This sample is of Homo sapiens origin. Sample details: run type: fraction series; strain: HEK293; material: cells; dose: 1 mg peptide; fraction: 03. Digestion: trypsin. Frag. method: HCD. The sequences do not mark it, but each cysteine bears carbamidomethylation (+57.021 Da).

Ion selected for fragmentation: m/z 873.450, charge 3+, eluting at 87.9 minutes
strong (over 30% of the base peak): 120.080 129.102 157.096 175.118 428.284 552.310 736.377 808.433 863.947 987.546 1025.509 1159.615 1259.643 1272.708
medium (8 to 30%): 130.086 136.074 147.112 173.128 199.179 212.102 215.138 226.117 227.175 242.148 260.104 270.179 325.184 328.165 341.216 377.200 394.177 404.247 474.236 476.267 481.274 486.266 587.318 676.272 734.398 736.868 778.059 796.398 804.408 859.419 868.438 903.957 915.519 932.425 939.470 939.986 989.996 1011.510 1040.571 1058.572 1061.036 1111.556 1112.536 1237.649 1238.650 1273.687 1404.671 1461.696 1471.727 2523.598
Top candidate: (+42.01)-LLQTAATAAQQGGQANHPTAAVVTEK
Match confidence: 99%
Modifications: acetylation on the N-terminus
Elemental formula: C111H184N34O39
From protein: Signal transducer and activator of transcription 3 (STAT3, P40763)
Taxon: Homo sapiens
Measured neutral mass: 2617.328 Da
Fragment matches:
y1-H2O	129.102
y1-NH3	130.086
y1	147.112
internal AAV	242.148
internal AVV	270.179
internal AAVV	341.216
y3	377.200
y4	476.267
y16++	804.408
y17++	868.438
y18++	903.957
y9	915.519
y19++	939.470
y20++	989.996
y21++	1025.509
y22++	1061.036
y23++	1111.556
y12	1237.649
y12 iso1	1238.650